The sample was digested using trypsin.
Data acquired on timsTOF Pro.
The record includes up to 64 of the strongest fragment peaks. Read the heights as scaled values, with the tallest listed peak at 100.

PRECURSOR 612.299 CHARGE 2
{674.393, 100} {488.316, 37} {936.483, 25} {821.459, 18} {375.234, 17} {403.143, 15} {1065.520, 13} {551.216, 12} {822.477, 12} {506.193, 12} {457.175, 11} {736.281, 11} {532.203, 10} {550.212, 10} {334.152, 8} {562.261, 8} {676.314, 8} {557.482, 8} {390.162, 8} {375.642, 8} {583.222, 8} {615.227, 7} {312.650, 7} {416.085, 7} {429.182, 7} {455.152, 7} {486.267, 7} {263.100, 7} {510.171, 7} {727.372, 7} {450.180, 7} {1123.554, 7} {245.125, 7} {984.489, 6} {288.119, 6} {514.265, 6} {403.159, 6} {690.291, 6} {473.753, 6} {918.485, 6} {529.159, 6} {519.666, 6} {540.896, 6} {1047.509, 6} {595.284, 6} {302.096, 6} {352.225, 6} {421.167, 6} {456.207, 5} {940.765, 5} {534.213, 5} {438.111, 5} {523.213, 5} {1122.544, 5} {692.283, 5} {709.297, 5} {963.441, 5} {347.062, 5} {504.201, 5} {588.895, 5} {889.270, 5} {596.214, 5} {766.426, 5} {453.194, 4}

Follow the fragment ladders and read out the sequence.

Precursor neutral mass is 1222.583 Da (m/z 612.299, charge state 2+).

Here is the y series, read from the C-terminus and starting from water plus a proton (19.018):
y? 375.234: +356.216 = a gap of unknown composition
y? 488.316: +113.082 = L/I
y? 674.393: +186.077 = W
y? 821.459: +147.066 = F
y? 936.483: +115.024 = D
y? 1065.520: +129.037 = E
y? 1122.544: +57.024 = G
From the last y ion up to MH+: 101.05 = T

b series, reading in from the N-terminus, initial value a proton (1.007):
b? 288.119: +287.112 = tentatively T + W, order unknown
b? 403.143: +115.024 = D
b? 550.212: +147.069 = F
b? 736.281: +186.069 = W

Putting the steps together: TGEDFWL<356.216>. This is not a full sequence. Each L may be isoleucine.

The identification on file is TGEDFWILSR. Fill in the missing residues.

LSR weighs 356.217, for the gap of 356.216.
The peptide's calculated mass is 1222.598 Da.

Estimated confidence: very high, 99%
Fragment matches:
245.13,y2-NH3
263.10,internal-DF
288.12,b3
302.10,internal-GED
334.15,internal-FW
375.23,y3
403.14,b4
488.32,y4
532.20,b5-H2O
550.21,b5
562.26,internal-DFWI
674.39,y5
736.28,b6
821.46,y6
918.49,y7-H2O
936.48,y7
1047.51,y8-H2O
1065.52,y8
1122.54,y9
1123.55,y9 isotope